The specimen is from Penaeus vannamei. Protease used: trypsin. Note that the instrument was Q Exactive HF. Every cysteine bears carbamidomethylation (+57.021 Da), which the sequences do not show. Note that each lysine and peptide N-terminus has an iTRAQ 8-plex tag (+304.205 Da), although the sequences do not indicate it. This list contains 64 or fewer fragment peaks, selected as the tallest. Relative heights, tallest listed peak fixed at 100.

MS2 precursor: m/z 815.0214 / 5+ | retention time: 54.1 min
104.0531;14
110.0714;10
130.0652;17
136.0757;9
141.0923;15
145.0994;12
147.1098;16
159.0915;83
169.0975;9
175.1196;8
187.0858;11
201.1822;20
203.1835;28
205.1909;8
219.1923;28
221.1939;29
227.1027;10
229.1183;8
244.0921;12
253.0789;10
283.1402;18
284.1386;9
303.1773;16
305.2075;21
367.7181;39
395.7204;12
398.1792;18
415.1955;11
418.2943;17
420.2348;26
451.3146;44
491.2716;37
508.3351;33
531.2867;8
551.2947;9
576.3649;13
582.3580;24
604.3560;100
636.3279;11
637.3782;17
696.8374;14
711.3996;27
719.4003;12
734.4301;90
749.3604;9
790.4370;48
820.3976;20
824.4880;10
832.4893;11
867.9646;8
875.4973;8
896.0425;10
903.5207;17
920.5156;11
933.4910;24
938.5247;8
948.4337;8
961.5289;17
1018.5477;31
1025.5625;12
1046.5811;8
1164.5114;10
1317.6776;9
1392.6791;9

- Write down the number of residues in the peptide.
  It contains 27 residues.

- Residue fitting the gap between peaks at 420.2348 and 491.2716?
  For a gap of 71.0368, the match is alanine (A), with residue mass 71.0371.

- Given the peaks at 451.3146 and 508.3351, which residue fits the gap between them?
  Peak-to-peak difference 57.0205; matches glycine (G), residue mass 57.0215.

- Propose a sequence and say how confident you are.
  DAIWIDMNEPANFGTNLDKPWNWPEGK
Estimated confidence: 0.99
Also possible: n/a

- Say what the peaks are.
  104.0531 (immonium M), 159.0915 (immonium W), 169.0975 (internal PA), 227.1027 (internal EP), 229.1183 (internal ID), 244.0921 (internal NE), 283.1402 (internal PAN), 284.1386 (internal PW), 367.7181 (y4(2+)), 398.1792 (internal PWN), 415.1955 (internal WID), 420.2348 (b1), 451.3146 (y1), 491.2716 (b2), 508.3351 (y2), 576.3649 (a3), 604.3560 (b3), 637.3782 (y3), 734.4301 (y4), 790.4370 (b4), 875.4973 (y9(2+)), 903.5207 (b5), 920.5156 (y5), 1018.5477 (b6), 1046.5811 (y12(2+)), 1317.6776 (y8), 1392.6791 (b9)

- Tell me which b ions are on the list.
  b1, b2, b3, b4, b5, b6 and b9.

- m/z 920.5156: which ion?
  m/z 920.5156 corresponds to y5, i.e. the last 5 residues (WPEGK), charge 1+.